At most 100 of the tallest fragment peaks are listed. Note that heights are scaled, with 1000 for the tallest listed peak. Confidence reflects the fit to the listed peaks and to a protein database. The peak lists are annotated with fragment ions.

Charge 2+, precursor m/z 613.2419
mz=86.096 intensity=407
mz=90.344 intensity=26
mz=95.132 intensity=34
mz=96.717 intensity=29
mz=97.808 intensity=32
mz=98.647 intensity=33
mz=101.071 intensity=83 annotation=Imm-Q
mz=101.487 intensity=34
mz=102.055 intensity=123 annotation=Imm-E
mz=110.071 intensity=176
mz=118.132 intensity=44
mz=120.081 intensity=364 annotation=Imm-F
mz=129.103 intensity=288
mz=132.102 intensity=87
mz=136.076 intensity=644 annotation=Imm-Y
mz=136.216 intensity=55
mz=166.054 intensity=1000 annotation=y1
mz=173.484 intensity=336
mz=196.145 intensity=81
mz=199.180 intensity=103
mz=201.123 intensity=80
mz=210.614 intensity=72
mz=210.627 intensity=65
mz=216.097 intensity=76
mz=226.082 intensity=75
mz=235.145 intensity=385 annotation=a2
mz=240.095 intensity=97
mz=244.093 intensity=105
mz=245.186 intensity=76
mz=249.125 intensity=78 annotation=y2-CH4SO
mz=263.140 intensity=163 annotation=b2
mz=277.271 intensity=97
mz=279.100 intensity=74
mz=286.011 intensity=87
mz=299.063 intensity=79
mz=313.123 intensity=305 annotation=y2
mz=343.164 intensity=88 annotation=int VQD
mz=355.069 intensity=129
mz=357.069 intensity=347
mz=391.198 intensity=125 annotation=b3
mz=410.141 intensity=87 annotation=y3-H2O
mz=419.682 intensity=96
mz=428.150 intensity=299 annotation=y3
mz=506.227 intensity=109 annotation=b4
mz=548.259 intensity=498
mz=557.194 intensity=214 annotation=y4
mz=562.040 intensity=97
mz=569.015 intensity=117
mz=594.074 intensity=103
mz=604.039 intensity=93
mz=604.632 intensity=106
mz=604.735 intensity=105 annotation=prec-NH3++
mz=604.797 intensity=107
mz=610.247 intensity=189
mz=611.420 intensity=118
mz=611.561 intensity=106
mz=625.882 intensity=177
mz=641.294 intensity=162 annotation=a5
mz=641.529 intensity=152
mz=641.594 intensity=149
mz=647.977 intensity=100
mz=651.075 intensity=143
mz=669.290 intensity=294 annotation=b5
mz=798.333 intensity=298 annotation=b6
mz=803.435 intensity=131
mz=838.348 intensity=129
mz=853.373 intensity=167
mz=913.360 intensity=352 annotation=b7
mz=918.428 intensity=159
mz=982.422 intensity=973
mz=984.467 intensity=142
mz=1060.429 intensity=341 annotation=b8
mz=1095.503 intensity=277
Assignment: YVQDYEDFM[Oxidation]
Chance of being right: 0.99
Modified residues: oxidation on M9
Formula: C55H72N10O20S
Calculated mass: 1224.4645 Da
Precursor mass error: +3.9 ppm
Intensity explained: 43%
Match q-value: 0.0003
Protein match: Eukaryotic translation initiation factor 3 subunit J (EIF3J, O75822)
Residues: 250-258
Protein's organism: Homo sapiens
Order not fixed by the main ion series: Y1-V2

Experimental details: The sample was prepared from Homo sapiens. The sample: run type: fraction series; strain: SK-N-MC expressing HLA-A*02:01; material: cells; health: Ewing sarcoma; treatment: untreated; extract: HLA class I peptides (bb7.2 immunoprecipitation); fraction: 6. These peptides were analyzed without prior protease digestion. Instrument for these spectra: Orbitrap Fusion.